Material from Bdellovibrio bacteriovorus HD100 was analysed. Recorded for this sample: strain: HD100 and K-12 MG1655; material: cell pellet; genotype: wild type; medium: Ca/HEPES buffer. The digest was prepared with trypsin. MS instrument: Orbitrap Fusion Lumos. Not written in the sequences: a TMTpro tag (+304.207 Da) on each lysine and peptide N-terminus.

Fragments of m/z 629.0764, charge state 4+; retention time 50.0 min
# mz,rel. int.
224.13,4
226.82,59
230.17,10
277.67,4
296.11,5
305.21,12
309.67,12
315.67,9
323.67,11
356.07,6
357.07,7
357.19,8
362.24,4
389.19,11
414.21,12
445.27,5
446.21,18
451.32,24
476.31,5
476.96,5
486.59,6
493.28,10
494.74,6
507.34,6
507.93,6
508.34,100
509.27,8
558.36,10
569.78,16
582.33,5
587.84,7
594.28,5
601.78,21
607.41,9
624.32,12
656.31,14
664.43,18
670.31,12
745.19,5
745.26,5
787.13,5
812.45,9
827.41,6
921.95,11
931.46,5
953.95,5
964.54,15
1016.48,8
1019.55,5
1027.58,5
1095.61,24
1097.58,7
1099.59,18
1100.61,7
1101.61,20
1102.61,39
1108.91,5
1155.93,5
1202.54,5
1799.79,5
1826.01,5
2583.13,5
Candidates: {"GMHM(+15.99)NPVDHPLGGGEGVGK": "65%", "GM(+15.99)HMNPVDHPLGGGEGVGK": "35%"}
Positional isomers that this scan does not fully resolve.
Observed mass: 2512.276 Da
Fragment annotation, assuming the first: y1 +K at 451.32, y2 +G at 508.34, y3 +V at 607.41, y4 +G at 664.43, y8 at 964.54, y10^2 +PL at 587.84, b1 +G at 362.24, b2 +M at 493.28, b3^2 +H at 315.67, b4^2 +M(+15.99) at 389.19, b5^2 +N at 446.21, b6^2 +P at 494.74, b8^2 +VD at 601.78, b9^2 +H at 670.31, b16^2 at 953.95, b5-64 at 827.41, intact tag at 305.21